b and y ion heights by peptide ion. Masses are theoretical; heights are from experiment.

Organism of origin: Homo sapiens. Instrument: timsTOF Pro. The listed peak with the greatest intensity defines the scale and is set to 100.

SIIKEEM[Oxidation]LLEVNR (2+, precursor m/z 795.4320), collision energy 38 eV
```text
- 314.207(65.6) <b3>
- 442.302(72.2) <b4>
- 517.273(61.1) <y4>
- 571.345(26.7) <b5>
- 630.357(100.0) <y5>
- 700.388(52.2) <b6>
- 743.441(11.1) <y6>
- 847.423(32.2) <b7>
- 960.507(22.2) <b8>
- 1019.519(25.6) <y8>
- 1148.562(67.8) <y9>
- 1202.634(11.1) <b10>
- 1276.657(40.0) <y10>
```

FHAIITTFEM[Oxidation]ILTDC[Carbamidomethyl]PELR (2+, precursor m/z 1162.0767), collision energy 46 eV
```text
- 285.135(35.7) <b2>
- 356.172(32.5) <b3>
- 469.256(39.6) <b4>
- 514.298(35.7) <y4>
- 582.340(100.0) <b5>
- 674.329(31.8) <y5>
- 683.388(59.7) <b6>
- 784.435(29.9) <b7>
- 890.404(31.2) <y7>
- 931.504(26.6) <b8>
- 1003.488(46.1) <y8>
- 1263.607(16.2) <y10>
- 1320.666(19.5) <b11>
- 1539.718(21.4) <y12>
```

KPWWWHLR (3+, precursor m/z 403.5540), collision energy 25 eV
```text
- 399.214(100.0) <y5++>
- 412.234(58.9) <b3>
- 425.262(48.4) <y3>
- 540.780(54.7) <y7++>
- 598.314(56.8) <b4>
- 611.341(88.4) <y4>
- 797.421(53.7) <y5>
- 983.500(23.2) <y6>
```

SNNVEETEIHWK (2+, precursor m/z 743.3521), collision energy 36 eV
```text
- 202.082(100.0) <b2>
- 316.125(80.0) <b3>
- 415.194(84.5) <b4>
- 470.251(64.5) <y3>
- 544.236(32.9) <b5>
- 583.335(29.7) <y4>
- 712.378(15.5) <y5>
- 774.326(32.9) <b7>
- 813.425(43.2) <y6>
- 942.468(50.3) <y7>
- 1071.510(23.2) <y8>
- 1153.512(32.3) <b10>
- 1170.579(7.1) <y9>
- 1284.622(6.5) <y10>
```

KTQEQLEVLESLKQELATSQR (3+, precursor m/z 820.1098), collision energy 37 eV
```text
- 244.129(62.8) <b4++>
- 303.178(59.3) <y2>
- 390.210(62.8) <y3>
- 466.743(91.8) <y8++>
- 491.257(25.6) <y4>
- 530.791(90.7) <y9++>
- 535.298(84.9) <b9++>
- 562.294(100.0) <y5>
- 615.310(67.4) <b5>
- 675.378(41.9) <y6>
- 728.394(54.6) <b6>
- 751.912(73.2) <y13++>
- 804.421(80.2) <y7>
- 857.436(67.4) <b7>
- 932.480(84.9) <y8>
- 956.505(67.4) <b8>
- 986.539(72.1) <y17++>
- 1060.575(97.7) <y9>
- 1115.090(82.6) <y19++>
- 1165.614(52.3) <y20++>
- 1173.659(12.8) <y10>
- 1198.631(25.6) <b10>
- 1260.691(27.9) <y11>
```

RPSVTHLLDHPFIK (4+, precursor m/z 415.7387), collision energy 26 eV
```text
- 252.663(80.1) <y4++>
- 260.197(93.2) <y2>
- 339.688(51.4) <b6++>
- 341.193(43.1) <b3>
- 378.706(56.2) <y6++>
- 396.230(45.2) <b7++>
- 407.265(31.5) <y3>
- 440.262(100.0) <b4>
- 504.318(71.2) <y4>
- 510.285(40.4) <b9++>
- 541.309(55.5) <b5>
- 560.319(32.2) <y9++>
- 578.815(52.7) <b10++>
- 641.377(29.4) <y5>
- 678.368(28.1) <b6>
- 756.404(30.8) <y6>
- 791.452(30.1) <b7>
- 869.488(17.8) <y7>
- 982.572(6.8) <y8>
- 1019.563(60.3) <b9>
```

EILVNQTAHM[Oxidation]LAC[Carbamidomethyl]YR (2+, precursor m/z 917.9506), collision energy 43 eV
```text
- 243.134(16.9) <b2>
- 338.182(67.6) <y2>
- 356.218(100.0) <b3>
- 498.213(66.2) <y3>
- 569.250(32.4) <y4>
- 682.334(32.4) <y5>
- 697.388(70.4) <b6>
- 829.370(87.3) <y6>
- 869.473(95.8) <b8>
- 966.428(33.8) <y7>
- 1006.532(49.3) <b9>
- 1037.466(32.4) <y8>
- 1380.615(35.2) <y11>
```

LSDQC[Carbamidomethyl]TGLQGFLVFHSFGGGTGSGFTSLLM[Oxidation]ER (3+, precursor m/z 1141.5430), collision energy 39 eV
```text
- 304.162(85.5) <y2>
- 451.197(51.1) <y3>
- 564.281(58.9) <y4>
- 677.365(45.6) <y5>
- 743.354(100.0) <y15++>
- 762.309(48.9) <b7>
- 764.397(97.8) <y6>
- 860.404(55.6) <y17++>
- 865.445(25.6) <y7>
- 875.393(31.1) <b8>
- 928.933(48.9) <y18++>
- 969.464(82.2) <b17++>
- 997.975(43.3) <b18++>
- 1002.468(83.3) <y19++>
- 1003.451(47.8) <b9>
- 1052.002(87.8) <y20++>
- 1069.535(11.1) <y9>
- 1105.520(70.0) <b21++>
- 1108.544(11.1) <y21++>
- 1156.567(13.3) <y10>
- 1177.547(68.9) <b23++>
- 1207.541(70.0) <b11>
- 1210.589(48.9) <y23++>
- 1213.588(11.1) <y11>
- 1274.618(96.7) <y24++>
- 1279.592(63.3) <b25++>
- 1331.160(50.0) <y25++>
- 1359.671(51.1) <y26++>
- 1419.694(54.4) <b13>
- 1428.679(26.7) <y14>
- 1430.174(50.0) <b28++>
- 1566.762(46.7) <b14>
```